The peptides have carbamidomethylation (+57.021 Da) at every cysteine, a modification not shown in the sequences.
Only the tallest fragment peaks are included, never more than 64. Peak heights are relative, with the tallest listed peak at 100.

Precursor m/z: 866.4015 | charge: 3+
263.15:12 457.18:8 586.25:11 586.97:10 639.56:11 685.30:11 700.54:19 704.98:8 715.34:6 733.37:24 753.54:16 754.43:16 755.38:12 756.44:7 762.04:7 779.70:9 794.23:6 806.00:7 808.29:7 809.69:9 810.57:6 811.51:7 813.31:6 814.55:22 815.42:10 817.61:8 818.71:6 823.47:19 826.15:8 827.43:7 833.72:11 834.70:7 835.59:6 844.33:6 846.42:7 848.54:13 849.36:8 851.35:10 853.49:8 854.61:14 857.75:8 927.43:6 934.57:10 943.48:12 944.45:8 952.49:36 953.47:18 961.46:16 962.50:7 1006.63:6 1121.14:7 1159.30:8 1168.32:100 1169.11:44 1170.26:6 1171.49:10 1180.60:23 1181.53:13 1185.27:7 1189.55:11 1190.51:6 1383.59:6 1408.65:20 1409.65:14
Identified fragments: 263.15 y2; 733.37 y7; 961.46 y9; 1189.55 y11; 853.49 b10; 952.49 b11; 1180.60 b13; 639.56 b14²⁺; 1408.65 b15; 704.98 b15²⁺; 753.54 b16²⁺; 1168.32 b24²⁺; 715.34 y7-H2O; 846.42 y8-H2O; 943.48 y9-H2O; 1171.49 y11-H2O; 934.57 b11-H2O; 953.47 b11+i; 962.50 y9+i; 1181.53 b13+i; 1190.51 y11+i; 1409.65 b15+i
Sequences that fit:
1. TAPVGGPDGTVPMPMPMPMPSANTPF (prob. 0.90)
Modified residues: none | Molecular formula: C114H177N27O34S4 | Mass error: -0.3 ppm | Intensity explained: 48% | Bond coverage: 9 of 25 | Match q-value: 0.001 | Taxon: Homo sapiens | Residues the ladder does not order: T1-T10, P12-M13, P18-M19, P20-T24, P25-F26

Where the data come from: The sample under study is from Homo sapiens. Sample conditions: method: Orbitrap Fusion Lumos, chymotrypsin digest, CID. Protein cleavage by chymotrypsin. The data were collected using CID fragmentation. Low-resolution MS/MS; allow 0.5 m/z on fragment masses.